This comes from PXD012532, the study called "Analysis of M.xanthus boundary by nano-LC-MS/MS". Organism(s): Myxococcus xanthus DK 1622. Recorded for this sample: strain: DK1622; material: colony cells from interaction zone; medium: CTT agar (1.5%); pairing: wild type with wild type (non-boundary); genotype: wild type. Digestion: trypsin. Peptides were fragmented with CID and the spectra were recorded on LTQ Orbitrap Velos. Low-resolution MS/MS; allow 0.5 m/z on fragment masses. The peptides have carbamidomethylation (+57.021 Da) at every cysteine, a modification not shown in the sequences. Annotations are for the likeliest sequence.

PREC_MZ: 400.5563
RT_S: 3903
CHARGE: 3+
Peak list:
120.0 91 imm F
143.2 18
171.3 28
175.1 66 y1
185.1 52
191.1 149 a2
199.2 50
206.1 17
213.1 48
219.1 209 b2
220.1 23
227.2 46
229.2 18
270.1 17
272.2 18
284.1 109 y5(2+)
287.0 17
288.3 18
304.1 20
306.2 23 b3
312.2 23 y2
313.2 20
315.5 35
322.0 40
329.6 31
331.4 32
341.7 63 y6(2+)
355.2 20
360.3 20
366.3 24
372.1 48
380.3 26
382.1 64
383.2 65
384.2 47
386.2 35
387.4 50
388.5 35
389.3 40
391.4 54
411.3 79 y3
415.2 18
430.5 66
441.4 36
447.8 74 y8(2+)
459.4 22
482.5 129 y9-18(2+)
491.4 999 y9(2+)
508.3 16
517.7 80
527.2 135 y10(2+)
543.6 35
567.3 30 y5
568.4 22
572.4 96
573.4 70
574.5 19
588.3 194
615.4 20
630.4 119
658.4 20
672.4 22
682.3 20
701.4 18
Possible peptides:
1) FASVLDGVVHR	0.99
Elemental formula: C54H86N16O15; Precursor mass error: +1.0 ppm; Bond coverage: 8 of 10; Source protein: FAD/NAD(P)-binding domain-containing protein (MXAN_0181, Q1DFV9); Peptide ends: one end was not made by the enzyme; Order not shown by the fragments: V4-L5, G7-V8